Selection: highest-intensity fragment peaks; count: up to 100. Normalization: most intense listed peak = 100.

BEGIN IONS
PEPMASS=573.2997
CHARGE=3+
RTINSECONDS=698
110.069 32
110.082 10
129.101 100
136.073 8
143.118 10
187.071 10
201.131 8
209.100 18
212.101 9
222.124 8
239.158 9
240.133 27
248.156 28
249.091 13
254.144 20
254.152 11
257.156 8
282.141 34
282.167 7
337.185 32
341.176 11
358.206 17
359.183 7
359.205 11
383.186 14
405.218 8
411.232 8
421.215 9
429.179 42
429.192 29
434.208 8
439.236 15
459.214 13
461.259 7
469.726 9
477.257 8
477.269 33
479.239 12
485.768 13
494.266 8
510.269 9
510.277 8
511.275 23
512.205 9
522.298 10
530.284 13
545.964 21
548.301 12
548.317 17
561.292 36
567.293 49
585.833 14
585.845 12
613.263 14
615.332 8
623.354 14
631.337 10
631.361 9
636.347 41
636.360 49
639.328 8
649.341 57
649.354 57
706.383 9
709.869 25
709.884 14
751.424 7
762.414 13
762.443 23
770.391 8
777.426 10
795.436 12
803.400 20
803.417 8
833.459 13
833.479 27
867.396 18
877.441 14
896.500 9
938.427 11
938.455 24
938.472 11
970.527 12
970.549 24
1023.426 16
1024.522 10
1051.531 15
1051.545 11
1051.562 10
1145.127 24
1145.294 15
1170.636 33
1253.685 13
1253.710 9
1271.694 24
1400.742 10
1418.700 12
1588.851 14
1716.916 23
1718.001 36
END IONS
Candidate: EGLM[Oxidation]TTVHAITATQKT - high, 99%
Molecular formula: C72H124N20O26S; Theoretical neutral mass: 1716.8716 Da; Explained intensity: 42%; Taxon: Homo sapiens; Observed mass: 1716.877 Da
Peak labels:
110.069 Imm-H
187.071 b2
248.156 y2
282.141 b3-H2O
358.206 y3-H2O
359.183 y3-NH3
383.186 b4-CH4SO
429.179 b4-H2O
434.208 b8-H2O++
439.236 int(TTVH)
469.726 b9-H2O++
477.257 y9-NH3++
477.269 y4
485.768 y9++
511.275 y14+++
530.284 y5-H2O
548.301 y5
567.293 p-H2O+++
585.833 y11++
631.337 y6-H2O
636.347 y12++
649.354 y6
709.869 y13++
762.443 y7
833.479 y8
867.396 b8-H2O
938.427 b9-H2O
970.527 y9
1051.531 b10-H2O
1051.562 y10-H2O
1170.636 y11
1253.685 y12-H2O
1271.694 y12
1400.742 y13-H2O
1418.700 y13
1588.851 y15

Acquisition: The biological source of the sample is Homo sapiens. Experimental condition: run type: fraction series; strain: IHW09060; material: HLA-homozygous B lymphoblastoid cells; medium: RPMI with 15% fetal bovine serum and sodium pyruvate; extract: HLA-DQ-bound peptides (SPVL3 antibody affinity eluate); fraction: RP-HPLC fraction 21. There was no protease digestion in this experiment. Analysis was carried out on TripleTOF 5600.